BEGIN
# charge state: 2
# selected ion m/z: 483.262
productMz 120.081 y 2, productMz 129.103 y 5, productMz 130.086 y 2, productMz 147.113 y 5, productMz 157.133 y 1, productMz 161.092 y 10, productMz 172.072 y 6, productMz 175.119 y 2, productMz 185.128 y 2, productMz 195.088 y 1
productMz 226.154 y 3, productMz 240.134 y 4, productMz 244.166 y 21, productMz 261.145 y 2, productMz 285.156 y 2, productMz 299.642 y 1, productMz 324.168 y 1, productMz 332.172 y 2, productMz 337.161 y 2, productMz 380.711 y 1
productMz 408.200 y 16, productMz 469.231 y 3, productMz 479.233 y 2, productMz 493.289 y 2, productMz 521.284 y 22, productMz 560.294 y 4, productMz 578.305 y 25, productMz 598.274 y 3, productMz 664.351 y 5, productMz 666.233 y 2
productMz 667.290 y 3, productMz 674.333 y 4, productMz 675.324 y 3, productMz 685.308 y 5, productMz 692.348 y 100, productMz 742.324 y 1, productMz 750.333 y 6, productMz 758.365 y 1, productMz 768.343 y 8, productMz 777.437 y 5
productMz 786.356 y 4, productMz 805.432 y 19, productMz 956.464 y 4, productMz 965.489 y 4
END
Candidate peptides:
* HGAAALGNLAA	secure
Chemical formula: C41H68N14O13
Intensity explained: 71%
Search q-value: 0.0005
Neutral mass: 964.509 Da
Peptide ends: one end was not made by the enzyme
Order taken from the database: H1-G2
Matched peaks:
  692.348 b8+
  578.305 b7+
  521.284 b6+
  805.432 b9+
  408.200 b5+
  161.092 y2+
  172.072 internal-GN
  777.437 a9+
  664.351 a8+
  560.294 b7-H2O+
  674.333 b8-H2O+
  675.324 b8-NH3+
  261.145 b6++
  493.289 a6+
  285.156 internal-LGN
  185.128 internal-AL
  337.161 b4+
  195.088 b2+
  157.133 internal-AL-CO

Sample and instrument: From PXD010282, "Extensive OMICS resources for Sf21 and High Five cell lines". Organisms in this study: Spodoptera frugiperda and Trichoplusia ni. The peptides come from proteins digested with trypsin. Multiply charged fragments may be listed at their singly charged m/z, since the data were charge-deconvoluted.